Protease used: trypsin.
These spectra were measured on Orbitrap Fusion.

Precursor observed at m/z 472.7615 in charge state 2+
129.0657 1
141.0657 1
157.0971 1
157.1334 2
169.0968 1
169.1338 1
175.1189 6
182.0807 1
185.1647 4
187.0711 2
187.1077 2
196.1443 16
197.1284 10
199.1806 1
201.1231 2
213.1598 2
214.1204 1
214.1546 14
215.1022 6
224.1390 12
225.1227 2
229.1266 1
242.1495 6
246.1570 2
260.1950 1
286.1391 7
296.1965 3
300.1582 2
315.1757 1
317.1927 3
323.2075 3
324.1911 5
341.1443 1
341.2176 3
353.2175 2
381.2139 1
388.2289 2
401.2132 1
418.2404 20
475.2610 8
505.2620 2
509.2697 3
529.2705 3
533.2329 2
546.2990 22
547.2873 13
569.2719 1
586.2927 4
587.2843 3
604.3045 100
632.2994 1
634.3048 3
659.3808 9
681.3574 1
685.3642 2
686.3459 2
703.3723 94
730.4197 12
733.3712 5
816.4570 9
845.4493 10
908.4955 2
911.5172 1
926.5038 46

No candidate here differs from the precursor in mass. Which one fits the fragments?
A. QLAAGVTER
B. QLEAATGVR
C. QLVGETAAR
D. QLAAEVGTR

QLVGETAAR, candidate C. Series b and y, matched ions: 4 for A, 4 for B, 10 for C and 4 for D.

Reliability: very high, 99%
Explained peaks: 157.0971 is internal VG | 175.1189 is y1 | 185.1647 is internal LV-28 | 187.0711 is internal GE | 213.1598 is internal LV | 214.1546 is a2 | 224.1390 is b2-18 | 225.1227 is b2-17 | 229.1266 is y2-17 | 242.1495 is b2 | 246.1570 is y2 | 286.1391 is internal VGE | 317.1927 is y3 | 323.2075 is b3-18 | 324.1911 is b3-17 | 341.2176 is b3 | 381.2139 is b4-17 | 401.2132 is y4-17 | 418.2404 is y4 | 509.2697 is b5-18 | 529.2705 is y5-18 | 547.2873 is y5 | 586.2927 is y6-18 | 604.3045 is y6 | 681.3574 is b7-18 | 685.3642 is y7-18 | 686.3459 is y7-17 | 703.3723 is y7 | 816.4570 is y8